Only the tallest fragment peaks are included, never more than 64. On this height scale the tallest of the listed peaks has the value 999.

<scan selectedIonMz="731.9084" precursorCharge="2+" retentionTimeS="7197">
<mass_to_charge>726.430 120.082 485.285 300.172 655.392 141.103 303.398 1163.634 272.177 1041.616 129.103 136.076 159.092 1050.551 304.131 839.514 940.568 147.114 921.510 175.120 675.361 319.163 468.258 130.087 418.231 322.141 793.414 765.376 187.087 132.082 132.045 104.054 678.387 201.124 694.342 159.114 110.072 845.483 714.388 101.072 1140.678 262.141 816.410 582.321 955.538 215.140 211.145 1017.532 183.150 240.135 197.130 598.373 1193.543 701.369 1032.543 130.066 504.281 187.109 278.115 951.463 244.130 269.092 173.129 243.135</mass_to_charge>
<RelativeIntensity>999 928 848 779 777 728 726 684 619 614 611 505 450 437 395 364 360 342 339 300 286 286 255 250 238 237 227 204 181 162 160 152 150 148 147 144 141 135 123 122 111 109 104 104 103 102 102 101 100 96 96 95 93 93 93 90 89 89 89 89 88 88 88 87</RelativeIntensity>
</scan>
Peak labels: 147.114 y1; 262.141 y2; 319.163 y3; 418.231 y4; 678.387 y6; 793.414 y7; 921.510 y8; 1050.551 y9; 1163.634 y10; 582.321 y10^2+; 675.361 y11^2+; 300.172 b2; 129.103 y1-H2O; 130.087 y1-NH3; 244.130 y2-H2O; 1032.543 y9-H2O; 272.177 a2; 504.281 int(KDFL); 120.082 imm(F); 159.092 imm(W)
Best candidate: LWLEKDFLVGDK (0.90)
Theoretical neutral mass: 1461.7868 Da
Precursor error: +10.6 ppm
Source protein: Glutathione S transferase T1 (GstT1, Q7K0B6)
Protein positions: 153-164
Precursor neutral mass: 1461.802 Da
Order not fixed by the main ion series: F7-L8

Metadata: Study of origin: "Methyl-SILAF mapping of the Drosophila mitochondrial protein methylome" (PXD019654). Species: Drosophila melanogaster. Proteins were cut into peptides with trypsin. Note that fragmentation was by HCD.